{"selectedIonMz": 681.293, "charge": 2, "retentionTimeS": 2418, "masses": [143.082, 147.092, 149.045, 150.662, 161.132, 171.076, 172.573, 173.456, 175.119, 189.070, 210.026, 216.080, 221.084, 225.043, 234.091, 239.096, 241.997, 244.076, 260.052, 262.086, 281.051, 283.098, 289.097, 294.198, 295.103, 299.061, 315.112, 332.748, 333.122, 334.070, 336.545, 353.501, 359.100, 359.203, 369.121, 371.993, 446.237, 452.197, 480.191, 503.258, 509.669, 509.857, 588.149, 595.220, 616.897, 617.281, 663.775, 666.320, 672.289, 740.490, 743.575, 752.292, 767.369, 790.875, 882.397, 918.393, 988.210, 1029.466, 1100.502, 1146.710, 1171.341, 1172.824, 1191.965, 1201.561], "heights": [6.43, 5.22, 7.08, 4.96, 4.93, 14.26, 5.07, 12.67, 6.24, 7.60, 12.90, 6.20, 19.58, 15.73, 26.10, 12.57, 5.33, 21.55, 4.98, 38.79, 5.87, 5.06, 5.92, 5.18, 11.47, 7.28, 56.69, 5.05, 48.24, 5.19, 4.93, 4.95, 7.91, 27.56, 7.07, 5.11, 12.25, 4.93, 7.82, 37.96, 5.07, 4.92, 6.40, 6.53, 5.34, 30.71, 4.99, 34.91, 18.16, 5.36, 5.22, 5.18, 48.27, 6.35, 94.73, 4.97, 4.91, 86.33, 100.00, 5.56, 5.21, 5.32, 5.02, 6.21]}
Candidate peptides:
1) C[Carbamidomethyl]TAFDTYGSPSR (confidence 0.99)
PTMs: carbamidomethylation on C1 | Elemental formula: C57H84N16O21S | Theoretical neutral mass: 1360.5718 Da | Matched intensity: 66% | Bonds covered: 9 of 11 | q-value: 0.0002 | Residues whose order the peaks leave open: C1-T2, P10-S11
Assignments: 175.119 = y1+ | 234.091 = a2+ | 244.076 = b2-H2O+ | 262.086 = b2+ | 315.112 = b3-H2O+ | 333.122 = b3+ | 359.203 = y3+ | 446.237 = y4+ | 452.197 = a4+ | 480.191 = b4+ | 503.258 = y5+ | 595.220 = b5+ | 666.320 = y6+ | 672.289 = precursor-H2O++ | 767.369 = y7+ | 882.397 = y8+ | 1029.466 = y9+ | 1100.502 = y10+

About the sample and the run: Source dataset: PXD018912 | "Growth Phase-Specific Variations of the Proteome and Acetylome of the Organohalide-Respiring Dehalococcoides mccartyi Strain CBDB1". Source organism: Dehalococcoides mccartyi CBDB1. The sample: strain: CBDB1; material: cells; medium: carbonate-buffered synthetic medium with acetate, hydrogen and 1,2,3-trichlorobenzene. The proteins had been digested by trypsin.